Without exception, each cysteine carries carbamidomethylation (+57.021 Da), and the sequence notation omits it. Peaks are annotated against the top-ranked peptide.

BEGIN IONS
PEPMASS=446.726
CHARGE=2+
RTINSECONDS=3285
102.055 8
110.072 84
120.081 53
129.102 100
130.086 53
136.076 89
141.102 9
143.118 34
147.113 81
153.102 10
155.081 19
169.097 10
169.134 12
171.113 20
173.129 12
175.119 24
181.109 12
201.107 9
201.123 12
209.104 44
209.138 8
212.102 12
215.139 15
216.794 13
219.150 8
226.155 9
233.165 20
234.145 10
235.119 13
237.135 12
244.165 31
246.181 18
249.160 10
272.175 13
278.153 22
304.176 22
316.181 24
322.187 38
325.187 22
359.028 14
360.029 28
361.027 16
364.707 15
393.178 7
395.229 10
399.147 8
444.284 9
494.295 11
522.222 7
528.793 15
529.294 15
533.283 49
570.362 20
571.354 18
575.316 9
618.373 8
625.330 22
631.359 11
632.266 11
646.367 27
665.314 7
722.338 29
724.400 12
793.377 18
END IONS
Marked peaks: 147.113 (y1 +K), 278.153 (y2 +M), 393.178 (y3 +D), 522.222 (y4 +E), 722.338 (y6 +SL), 793.377 (y7 +A), 171.113 (b2 +VA), 129.102 (y1-H2O), 130.086 (y1-NH3), 153.102 (b2-H2O), 143.118 (a2), 102.055 (E immonium)
Ranked matches:
1. VASLEDMK (0.99)
PTMs: none; Calculated monoisotopic mass: 891.4372 Da; Intensity explained: 28%; Bonds covered: 6 of 7; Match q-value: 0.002; Source protein: Microtubule-associated protein 2 (MAP2, P11137); Location: 231-238; Protein's organism: Homo sapiens; Neutral mass: 891.437 Da

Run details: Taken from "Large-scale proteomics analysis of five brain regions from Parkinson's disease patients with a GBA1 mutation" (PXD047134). The sample was prepared from Homo sapiens. Tissue lysed in 5% SDS, S-Trap digestion with trypsin, nanoUPLC C18 (T3 HSS) 150 min gradient, Q Exactive HFX, data-dependent acquisition Top20. Sample details: material: brain tissue; clinical group: idiopathic Parkinson's disease. Proteins were proteolysed with trypsin. Fragment ions were generated by HCD.